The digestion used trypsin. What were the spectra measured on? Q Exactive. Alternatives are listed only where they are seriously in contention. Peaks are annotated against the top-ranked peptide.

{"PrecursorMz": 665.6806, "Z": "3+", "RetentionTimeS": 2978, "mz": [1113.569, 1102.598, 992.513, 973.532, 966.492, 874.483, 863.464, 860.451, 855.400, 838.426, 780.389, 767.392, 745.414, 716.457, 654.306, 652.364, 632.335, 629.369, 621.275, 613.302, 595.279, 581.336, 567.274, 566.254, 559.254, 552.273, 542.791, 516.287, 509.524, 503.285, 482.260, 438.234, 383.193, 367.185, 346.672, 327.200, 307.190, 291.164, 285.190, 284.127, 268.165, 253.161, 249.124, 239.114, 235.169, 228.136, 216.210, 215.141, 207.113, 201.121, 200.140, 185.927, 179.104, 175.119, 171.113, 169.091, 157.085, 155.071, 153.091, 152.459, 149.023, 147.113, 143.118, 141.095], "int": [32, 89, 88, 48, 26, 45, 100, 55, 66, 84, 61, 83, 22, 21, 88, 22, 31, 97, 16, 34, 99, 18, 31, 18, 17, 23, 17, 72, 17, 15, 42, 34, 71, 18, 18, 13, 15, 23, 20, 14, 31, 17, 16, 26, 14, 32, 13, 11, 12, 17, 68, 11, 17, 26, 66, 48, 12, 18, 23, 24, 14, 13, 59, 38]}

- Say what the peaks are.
  a2+ 143.118 | y1+ 147.113 | b2+ 171.113 | internal VPA 268.165 | y3+ 291.164 | internal PAVD 383.193 | y4+ 438.234 | internal PAVDV 482.260 | y5+ 567.274 | internal PAVDVM 613.302 | b7+ 652.364 | y6+ 654.306 | y7+ 767.392 | y8+ 838.426 | y9+ 966.492 | y10+ 1113.569

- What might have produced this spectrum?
  AVVPAVDVMFQALSEFGSK
Probability correct: 99%